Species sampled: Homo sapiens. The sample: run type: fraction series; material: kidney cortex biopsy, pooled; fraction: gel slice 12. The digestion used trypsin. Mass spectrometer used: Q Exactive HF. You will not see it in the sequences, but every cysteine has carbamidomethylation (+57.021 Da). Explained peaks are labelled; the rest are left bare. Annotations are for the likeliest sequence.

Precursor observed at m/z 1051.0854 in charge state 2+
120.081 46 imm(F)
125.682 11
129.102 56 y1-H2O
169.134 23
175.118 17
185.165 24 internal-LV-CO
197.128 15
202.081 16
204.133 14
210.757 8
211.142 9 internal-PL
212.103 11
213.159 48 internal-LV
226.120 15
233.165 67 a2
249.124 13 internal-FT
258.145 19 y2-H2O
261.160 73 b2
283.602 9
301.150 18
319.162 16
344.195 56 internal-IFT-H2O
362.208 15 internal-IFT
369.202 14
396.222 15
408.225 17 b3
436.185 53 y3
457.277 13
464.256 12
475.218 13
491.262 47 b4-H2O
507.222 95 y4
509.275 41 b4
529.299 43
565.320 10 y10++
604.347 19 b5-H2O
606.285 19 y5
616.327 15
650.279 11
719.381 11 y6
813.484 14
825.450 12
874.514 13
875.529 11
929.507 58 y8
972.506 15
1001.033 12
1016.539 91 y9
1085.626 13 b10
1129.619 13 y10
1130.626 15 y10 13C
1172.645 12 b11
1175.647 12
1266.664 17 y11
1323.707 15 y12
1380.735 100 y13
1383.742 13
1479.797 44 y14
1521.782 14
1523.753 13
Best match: FIFTLVGGHISPLLVACEK - 0.90
Molecular formula: C99H157N23O25S | Mass error: +5.7 ppm | Bond coverage: 14 of 18 | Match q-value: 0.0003 | Source protein: 2-hydroxyacyl-CoA lyase 2 (ILVBL, A1L0T0) | Observed mass: 2100.156 Da